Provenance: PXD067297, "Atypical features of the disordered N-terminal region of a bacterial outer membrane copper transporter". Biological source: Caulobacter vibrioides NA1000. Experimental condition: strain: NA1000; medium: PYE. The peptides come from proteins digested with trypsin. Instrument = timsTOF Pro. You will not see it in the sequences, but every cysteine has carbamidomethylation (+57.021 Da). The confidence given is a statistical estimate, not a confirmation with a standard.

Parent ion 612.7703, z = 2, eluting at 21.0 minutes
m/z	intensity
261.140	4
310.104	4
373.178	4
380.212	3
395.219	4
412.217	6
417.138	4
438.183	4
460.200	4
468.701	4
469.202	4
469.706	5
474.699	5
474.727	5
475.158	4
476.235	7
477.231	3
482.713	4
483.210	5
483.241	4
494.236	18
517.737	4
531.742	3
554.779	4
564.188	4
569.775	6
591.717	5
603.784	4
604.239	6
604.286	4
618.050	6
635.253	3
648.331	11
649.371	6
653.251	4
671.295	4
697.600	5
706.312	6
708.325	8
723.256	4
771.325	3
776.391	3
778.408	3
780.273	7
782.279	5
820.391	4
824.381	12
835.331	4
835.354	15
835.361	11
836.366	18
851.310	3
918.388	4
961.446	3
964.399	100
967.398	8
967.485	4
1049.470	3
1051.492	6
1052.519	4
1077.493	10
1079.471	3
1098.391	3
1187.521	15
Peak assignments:
m/z 261.140: y2 +IE
m/z 494.236: b5
m/z 706.312: b7 +PD
m/z 835.361: b8 +E
m/z 964.399: b9 +E
m/z 482.713: b9++
m/z 1077.493: b10 +I
m/z 476.235: b5-H2O
m/z 483.210: b9++ iso1
Best match: AIGHDPDEEIE, probable
Modifications: none
Molecular formula: C51H77N13O22
Monoisotopic mass: 1223.5306 Da
Precursor error: -3.7 ppm
Intensity explained: 36%
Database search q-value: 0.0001
Protein match: Sec-independent protein translocase protein TatC (tatC, A0A0H3CB23)
Position in protein: 4-14
Order not shown by the fragments: A1-D5, P6-D7